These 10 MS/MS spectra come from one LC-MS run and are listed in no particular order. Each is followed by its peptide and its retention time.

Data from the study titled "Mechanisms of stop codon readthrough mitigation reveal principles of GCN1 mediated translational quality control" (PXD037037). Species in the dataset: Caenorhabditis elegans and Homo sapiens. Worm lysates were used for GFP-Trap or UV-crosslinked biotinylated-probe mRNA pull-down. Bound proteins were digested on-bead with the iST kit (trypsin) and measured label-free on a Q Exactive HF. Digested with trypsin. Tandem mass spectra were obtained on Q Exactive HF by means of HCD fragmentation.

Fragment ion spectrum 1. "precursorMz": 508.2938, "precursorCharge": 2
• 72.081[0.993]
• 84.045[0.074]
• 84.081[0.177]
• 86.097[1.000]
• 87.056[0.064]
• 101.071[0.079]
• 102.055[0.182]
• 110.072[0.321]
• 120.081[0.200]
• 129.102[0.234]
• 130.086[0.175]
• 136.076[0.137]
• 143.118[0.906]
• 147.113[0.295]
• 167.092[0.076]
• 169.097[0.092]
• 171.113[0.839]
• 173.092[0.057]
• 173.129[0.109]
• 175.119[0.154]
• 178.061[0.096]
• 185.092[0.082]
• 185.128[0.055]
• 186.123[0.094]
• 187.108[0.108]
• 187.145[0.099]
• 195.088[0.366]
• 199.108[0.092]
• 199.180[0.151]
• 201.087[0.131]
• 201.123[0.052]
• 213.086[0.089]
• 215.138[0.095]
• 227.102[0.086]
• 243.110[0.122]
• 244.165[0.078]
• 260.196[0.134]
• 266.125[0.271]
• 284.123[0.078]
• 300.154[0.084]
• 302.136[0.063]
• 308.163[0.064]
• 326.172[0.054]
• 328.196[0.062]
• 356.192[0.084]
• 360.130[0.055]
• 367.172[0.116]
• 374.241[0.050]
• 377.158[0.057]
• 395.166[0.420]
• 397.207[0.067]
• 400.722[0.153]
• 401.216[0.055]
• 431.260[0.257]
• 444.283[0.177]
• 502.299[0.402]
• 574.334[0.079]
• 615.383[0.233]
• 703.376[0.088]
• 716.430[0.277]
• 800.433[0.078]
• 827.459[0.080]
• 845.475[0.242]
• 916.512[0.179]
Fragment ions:
147.113: y1
260.196: y2
374.241: y3
431.260: y4
502.299: y5
615.383: y6
716.430: y7
845.475: y8
916.512: y9
171.113: b2
300.154: b3
129.102: y1-H2O
130.086: y1-NH3
827.459: y8-H2O
143.118: a2
173.092: int. AE-CO
185.128: int. LA
187.145: int. TL-CO
201.087: int. AE
215.138: int. TL
243.110: int. AGN
284.123: int. AET-H2O
302.136: int. AET
356.192: int. LAGN
72.081: V immonium
84.045: E-H2O immonium
84.081: K-NH3 immonium
86.097: L/I immonium
87.056: N immonium
102.055: E immonium
Best candidate: VAETLAGNLK (confidence 99%)
RT (min): 58.8

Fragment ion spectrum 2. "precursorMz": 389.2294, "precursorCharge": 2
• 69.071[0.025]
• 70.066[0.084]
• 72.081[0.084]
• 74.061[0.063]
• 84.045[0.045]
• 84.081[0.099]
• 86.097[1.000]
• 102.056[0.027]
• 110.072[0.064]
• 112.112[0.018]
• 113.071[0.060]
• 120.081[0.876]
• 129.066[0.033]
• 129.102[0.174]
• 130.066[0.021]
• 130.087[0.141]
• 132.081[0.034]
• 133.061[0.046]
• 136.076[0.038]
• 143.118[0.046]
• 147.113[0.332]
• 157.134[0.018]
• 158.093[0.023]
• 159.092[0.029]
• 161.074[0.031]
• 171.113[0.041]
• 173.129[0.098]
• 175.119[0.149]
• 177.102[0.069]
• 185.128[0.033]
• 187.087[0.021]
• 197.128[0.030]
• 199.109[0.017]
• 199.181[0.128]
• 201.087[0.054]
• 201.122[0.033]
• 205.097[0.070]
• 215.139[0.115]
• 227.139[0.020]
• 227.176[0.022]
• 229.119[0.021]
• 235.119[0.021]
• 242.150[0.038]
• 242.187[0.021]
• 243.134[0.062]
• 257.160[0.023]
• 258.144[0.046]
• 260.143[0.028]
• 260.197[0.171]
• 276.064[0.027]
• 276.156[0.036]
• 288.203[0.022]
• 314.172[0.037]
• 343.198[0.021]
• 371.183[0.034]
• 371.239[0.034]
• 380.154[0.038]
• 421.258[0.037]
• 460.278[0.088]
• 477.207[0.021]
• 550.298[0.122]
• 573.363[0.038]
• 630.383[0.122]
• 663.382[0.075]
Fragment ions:
147.113: y1
260.197: y2
460.278: y4
573.363: y5
630.383: y6
205.097: b2
129.102: y1-H2O
130.087: y1-NH3
242.187: y2-H2O
187.087: b2-H2O
177.102: a2
143.118: int. GI-CO
157.134: int. IA-CO
171.113: int. GI
185.128: int. IA
201.087: int. AE
215.139: int. EL-CO
242.150: int. GIA
243.134: int. EL
314.172: int. IAE
84.045: E-H2O immonium
84.081: K-NH3 immonium
86.097: L/I immonium
102.056: E immonium
120.081: F immonium
Best candidate: FGIAELK (confidence 98%)
RT (min): 85.3

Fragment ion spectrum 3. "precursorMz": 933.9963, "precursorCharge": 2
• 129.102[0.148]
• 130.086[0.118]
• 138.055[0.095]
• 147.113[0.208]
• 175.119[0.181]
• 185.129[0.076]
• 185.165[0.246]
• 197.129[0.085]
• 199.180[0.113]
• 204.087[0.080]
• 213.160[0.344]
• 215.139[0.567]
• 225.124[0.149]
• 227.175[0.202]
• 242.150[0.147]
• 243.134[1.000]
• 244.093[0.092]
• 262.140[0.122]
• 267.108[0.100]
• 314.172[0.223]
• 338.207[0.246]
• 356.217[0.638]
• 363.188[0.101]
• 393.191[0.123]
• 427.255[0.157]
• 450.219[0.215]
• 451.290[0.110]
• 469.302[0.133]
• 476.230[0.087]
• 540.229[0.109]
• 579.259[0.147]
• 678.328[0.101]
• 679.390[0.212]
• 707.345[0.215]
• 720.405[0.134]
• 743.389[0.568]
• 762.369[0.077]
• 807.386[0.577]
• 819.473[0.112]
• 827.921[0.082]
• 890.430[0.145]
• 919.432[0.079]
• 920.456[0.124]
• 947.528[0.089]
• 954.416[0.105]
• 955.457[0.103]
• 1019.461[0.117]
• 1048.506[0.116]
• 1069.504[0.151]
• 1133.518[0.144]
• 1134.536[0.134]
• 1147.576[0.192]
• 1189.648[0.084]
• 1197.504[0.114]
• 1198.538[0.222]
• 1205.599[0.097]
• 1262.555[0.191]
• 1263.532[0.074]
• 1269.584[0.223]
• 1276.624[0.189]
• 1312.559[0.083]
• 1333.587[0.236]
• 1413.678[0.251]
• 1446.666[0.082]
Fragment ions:
147.113: y1
262.140: y2
363.188: y3
450.219: y4
579.259: y5
678.328: y6
920.456: y8
1048.506: y9
1147.576: y10
1276.624: y11
1413.678: y12
707.345: y12 2+
827.921: y14 2+
213.160: b2
720.405: b6
819.473: b7
947.528: b8
1189.648: b10
129.102: y1-H2O
130.086: y1-NH3
762.369: y13-H2O 2+
185.165: a2
Best candidate: LVLQHEVQLEVESTDK (confidence 99%)
RT (min): 98.9

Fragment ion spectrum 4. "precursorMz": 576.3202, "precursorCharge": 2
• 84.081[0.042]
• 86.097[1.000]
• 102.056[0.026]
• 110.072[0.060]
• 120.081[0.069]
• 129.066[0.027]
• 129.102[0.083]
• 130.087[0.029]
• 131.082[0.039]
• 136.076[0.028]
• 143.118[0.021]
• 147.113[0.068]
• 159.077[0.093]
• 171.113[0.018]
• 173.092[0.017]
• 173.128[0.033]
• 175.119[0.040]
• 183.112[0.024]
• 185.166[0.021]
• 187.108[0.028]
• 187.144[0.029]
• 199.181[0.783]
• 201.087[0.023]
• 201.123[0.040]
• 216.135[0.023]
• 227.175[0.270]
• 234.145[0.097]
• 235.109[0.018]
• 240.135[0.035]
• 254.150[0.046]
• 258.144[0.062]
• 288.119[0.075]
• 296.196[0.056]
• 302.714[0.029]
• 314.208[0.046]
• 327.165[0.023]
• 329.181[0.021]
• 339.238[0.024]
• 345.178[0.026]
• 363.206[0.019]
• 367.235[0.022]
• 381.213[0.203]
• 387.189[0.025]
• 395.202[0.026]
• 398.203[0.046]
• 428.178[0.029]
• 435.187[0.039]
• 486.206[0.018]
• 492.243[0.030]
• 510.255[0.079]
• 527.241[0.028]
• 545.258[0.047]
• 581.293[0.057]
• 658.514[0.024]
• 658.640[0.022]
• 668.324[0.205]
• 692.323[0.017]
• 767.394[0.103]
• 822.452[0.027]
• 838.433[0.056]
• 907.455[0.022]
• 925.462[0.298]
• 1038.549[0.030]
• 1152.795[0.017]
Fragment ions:
147.113: y1
234.145: y2
381.213: y3
510.255: y4
581.293: y5
668.324: y6
767.394: y7
838.433: y8
925.462: y9
1038.549: y10
227.175: b2
314.208: b3
129.102: y1-H2O
130.087: y1-NH3
216.135: y2-H2O
363.206: y3-H2O
492.243: y4-H2O
907.455: y9-H2O
296.196: b3-H2O
367.235: b4-H2O
199.181: a2
131.082: int. SA-CO
143.118: int. AV-CO
159.077: int. SA
171.113: int. AV
173.092: int. AE-CO
173.128: int. LS-CO
183.112: int. LS-H2O
187.108: int. VS
201.087: int. AE
201.123: int. LS
235.109: int. FS
240.135: int. SAV-H2O
258.144: int. SAV
288.119: int. SAE
329.181: int. AVSA
345.178: int. SAVS
387.189: int. VSAE
435.187: int. SAEF
84.081: K-NH3 immonium
86.097: L/I immonium
102.056: E immonium
120.081: F immonium
Best candidate: LLSAVSAEFSK (confidence 99%)
RT (min): 94.8

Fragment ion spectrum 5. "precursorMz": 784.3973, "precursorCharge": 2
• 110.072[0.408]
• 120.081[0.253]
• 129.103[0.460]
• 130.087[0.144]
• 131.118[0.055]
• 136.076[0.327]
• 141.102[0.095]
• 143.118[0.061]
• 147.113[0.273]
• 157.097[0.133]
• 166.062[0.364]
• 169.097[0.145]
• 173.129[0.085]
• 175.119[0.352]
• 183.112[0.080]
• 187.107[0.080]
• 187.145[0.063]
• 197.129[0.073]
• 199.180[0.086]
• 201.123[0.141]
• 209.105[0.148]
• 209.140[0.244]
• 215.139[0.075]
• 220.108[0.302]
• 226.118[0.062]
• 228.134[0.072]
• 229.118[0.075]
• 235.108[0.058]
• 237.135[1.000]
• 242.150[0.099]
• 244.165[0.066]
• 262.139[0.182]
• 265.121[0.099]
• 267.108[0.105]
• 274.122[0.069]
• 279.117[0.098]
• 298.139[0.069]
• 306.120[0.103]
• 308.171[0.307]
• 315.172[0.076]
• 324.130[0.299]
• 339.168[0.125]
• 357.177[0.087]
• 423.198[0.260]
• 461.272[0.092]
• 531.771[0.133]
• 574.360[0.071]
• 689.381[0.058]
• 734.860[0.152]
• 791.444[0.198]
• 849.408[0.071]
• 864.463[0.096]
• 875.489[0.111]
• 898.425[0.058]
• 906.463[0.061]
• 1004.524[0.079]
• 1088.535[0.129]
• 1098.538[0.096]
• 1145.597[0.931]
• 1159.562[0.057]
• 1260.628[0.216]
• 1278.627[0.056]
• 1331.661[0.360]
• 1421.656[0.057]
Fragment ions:
175.119: y1
791.444: y6
906.463: y7
1145.597: y10
1260.628: y11
1331.661: y12
734.860: y13 2+
237.135: b2
308.171: b3
423.198: b4
209.140: a2
141.102: int. PA-CO
169.097: int. PA
201.123: int. LD-CO
209.105: int. HA
229.118: int. LD
242.150: int. QI
324.130: int. HAD
110.072: H immonium
120.081: F immonium
Best candidate: VHADPAADFQILDR (confidence 99%)
RT (min): 104.5

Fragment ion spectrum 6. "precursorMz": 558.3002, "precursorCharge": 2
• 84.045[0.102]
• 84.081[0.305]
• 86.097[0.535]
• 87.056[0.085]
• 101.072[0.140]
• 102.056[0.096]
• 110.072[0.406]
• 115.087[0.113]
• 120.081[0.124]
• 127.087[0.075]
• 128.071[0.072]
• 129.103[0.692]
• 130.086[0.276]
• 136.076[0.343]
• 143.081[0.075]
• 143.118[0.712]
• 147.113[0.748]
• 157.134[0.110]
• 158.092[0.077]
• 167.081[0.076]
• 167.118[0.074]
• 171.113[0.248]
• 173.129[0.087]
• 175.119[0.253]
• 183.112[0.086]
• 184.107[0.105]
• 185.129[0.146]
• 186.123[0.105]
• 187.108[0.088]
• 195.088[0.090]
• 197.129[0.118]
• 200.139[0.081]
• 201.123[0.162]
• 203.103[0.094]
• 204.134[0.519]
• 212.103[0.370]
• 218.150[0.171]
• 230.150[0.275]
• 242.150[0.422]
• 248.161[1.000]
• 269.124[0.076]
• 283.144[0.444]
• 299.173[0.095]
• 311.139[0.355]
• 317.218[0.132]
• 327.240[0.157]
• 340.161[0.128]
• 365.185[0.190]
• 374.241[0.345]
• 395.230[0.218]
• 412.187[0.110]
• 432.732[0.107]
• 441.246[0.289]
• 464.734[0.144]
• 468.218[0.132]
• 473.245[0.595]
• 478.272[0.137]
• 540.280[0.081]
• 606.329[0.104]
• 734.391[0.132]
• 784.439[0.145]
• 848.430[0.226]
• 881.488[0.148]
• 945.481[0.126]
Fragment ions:
147.113: y1
218.150: y2
365.185: y3
478.272: y4
606.329: y5
734.391: y6
848.430: y7
945.481: y8
473.245: y8 2+
171.113: b2
129.103: y1-H2O
130.086: y1-NH3
200.139: y2-H2O
201.123: y2-NH3
881.488: y8-CH4SO
441.246: y8-CH4SO 2+
464.734: y8-NH3 2+
143.118: a2
340.161: int. PNQ
468.218: int. PNQQ
84.045: Q-NH3 immonium
84.081: K-NH3 immonium
86.097: L/I immonium
87.056: N immonium
101.072: Q immonium
Best candidate: AVPNQQIM(+15.99)AK (confidence 99%)
RT (min): 29.4

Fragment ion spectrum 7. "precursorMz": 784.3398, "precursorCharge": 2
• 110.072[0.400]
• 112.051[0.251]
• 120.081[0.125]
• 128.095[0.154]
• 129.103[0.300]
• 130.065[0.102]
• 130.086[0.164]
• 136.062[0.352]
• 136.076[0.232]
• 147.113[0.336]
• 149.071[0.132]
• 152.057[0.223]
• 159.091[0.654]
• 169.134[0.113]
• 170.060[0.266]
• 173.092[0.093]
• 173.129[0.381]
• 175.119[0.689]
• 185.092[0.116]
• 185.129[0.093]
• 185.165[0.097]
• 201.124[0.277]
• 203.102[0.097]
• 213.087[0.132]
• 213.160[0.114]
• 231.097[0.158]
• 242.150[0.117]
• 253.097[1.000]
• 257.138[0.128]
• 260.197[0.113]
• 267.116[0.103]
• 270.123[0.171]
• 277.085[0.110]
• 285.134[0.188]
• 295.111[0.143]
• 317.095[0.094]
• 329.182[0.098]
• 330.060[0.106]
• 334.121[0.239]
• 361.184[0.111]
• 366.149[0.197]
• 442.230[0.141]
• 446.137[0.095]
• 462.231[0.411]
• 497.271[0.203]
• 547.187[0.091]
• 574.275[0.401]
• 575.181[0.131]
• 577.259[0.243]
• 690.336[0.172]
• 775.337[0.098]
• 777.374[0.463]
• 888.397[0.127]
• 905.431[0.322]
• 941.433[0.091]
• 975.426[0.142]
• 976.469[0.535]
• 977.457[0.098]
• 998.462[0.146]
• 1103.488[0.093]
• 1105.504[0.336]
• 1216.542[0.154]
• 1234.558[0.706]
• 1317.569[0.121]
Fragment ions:
175.119: y1
361.184: y3
462.231: y4
577.259: y5
690.336: y6
777.374: y7
905.431: y8
976.469: y9
1105.504: y10
1234.558: y11
334.121: b2
888.397: y8-NH3
1216.542: y11-H2O
270.123: b2-CH4SO
775.337: precursor-H2O 2+
329.182: int. QSL
159.091: W immonium
Best candidate: WM(+15.99)EEAQSLDTADR (confidence 99%)
RT (min): 64.2

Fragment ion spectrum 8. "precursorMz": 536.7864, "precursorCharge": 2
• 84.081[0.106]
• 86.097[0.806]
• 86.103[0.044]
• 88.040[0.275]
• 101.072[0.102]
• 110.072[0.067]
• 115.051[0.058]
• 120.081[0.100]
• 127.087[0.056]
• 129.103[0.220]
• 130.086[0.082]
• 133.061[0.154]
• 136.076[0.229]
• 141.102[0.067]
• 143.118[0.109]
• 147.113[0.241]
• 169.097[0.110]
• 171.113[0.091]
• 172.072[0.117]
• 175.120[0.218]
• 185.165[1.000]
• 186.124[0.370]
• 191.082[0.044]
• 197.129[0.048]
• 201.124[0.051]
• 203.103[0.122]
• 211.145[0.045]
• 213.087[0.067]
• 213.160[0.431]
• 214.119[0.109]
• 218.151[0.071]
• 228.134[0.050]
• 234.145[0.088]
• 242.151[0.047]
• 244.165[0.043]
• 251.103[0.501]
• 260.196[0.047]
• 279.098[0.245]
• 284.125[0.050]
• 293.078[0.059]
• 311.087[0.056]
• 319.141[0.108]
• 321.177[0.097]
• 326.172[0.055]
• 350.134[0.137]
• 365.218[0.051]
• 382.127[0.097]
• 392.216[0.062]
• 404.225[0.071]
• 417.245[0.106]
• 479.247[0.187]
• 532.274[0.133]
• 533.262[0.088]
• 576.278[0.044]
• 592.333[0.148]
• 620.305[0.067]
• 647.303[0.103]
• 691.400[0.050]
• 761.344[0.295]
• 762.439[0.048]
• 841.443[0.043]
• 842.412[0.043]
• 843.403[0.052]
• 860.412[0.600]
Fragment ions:
175.120: y1
417.245: y3
532.274: y4
647.303: y5
761.344: y6
860.412: y7
213.160: b2
185.165: a2
86.097: L/I immonium
88.040: D immonium
Best candidate: VIVNDDLER (confidence 99%)
RT (min): 59.1

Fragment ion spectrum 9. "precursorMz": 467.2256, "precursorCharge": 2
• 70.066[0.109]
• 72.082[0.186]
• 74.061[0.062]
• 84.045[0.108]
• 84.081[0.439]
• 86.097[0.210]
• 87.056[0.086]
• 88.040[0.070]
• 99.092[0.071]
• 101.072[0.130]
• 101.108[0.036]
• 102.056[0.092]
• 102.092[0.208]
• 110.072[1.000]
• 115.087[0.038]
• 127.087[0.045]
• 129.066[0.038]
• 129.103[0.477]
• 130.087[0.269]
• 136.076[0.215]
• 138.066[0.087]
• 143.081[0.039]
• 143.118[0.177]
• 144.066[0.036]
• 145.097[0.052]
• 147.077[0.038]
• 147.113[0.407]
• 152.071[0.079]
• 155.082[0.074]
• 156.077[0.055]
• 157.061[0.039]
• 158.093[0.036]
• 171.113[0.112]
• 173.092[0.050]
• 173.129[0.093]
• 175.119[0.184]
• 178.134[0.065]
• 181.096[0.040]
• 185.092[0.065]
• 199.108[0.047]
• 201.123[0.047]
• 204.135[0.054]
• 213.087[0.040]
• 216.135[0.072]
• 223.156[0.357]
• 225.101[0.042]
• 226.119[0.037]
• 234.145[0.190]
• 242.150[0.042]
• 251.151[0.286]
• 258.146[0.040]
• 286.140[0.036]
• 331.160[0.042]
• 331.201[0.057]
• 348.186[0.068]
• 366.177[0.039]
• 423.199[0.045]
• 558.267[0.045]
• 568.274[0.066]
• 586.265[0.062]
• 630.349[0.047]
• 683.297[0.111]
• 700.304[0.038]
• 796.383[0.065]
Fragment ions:
147.113: y1
234.145: y2
348.186: y3
568.274: y5
683.297: y6
796.383: y7
251.151: b2
366.177: b3
423.199: b4
586.265: b5
700.304: b6
129.103: y1-H2O
130.087: y1-NH3
216.135: y2-H2O
331.160: y3-NH3
223.156: a2
558.267: a5
286.140: int. LDG
84.081: K-NH3 immonium
86.097: L/I immonium
87.056: N immonium
88.040: D immonium
101.108: K immonium
110.072: H immonium
136.076: Y immonium
Best candidate: HLDGYNSK (confidence 99%)
RT (min): 10.3

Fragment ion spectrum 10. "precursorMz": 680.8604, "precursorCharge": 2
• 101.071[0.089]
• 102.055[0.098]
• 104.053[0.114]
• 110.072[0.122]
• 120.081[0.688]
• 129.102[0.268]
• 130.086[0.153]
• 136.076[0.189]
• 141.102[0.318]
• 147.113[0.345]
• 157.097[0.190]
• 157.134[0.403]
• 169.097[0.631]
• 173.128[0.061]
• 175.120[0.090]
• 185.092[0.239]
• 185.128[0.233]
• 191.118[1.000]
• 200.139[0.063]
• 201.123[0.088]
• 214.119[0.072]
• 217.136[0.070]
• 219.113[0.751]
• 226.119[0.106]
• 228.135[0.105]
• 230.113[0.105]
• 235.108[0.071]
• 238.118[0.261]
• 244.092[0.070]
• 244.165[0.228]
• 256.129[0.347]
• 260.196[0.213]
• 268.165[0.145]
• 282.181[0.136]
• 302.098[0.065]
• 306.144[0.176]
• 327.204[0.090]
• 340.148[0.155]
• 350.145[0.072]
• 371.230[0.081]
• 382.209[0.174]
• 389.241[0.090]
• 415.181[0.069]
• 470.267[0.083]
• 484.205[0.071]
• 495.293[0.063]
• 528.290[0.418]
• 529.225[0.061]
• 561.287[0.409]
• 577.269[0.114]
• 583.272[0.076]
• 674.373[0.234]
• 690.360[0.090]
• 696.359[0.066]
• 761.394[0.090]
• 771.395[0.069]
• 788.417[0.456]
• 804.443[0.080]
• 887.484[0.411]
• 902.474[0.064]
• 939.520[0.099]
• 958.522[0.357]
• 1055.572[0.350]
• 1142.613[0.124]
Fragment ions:
147.113: y1
260.196: y2
389.241: y3
561.287: y5
674.373: y6
788.417: y7
887.484: y8
958.522: y9
1055.572: y10
528.290: y10 2+
1142.613: y11
219.113: b2
306.144: b3
129.102: y1-H2O
130.086: y1-NH3
371.230: y3-H2O
771.395: y7-NH3
191.118: a2
141.102: int. PA-CO
157.097: int. SP-CO
169.097: int. PA
185.092: int. SP
200.139: int. NI-CO
214.119: int. VN
228.135: int. NI
235.108: int. FS
238.118: int. SPA-H2O
256.129: int. SPA
268.165: int. PAV
302.098: int. GDE
327.204: int. VNI
382.209: int. PAVN
415.181: int. IGDE
495.293: int. PAVNI
102.055: E immonium
120.081: F immonium
Best candidate: AFSPAVNIGDELK (confidence 99%)
RT (min): 115.6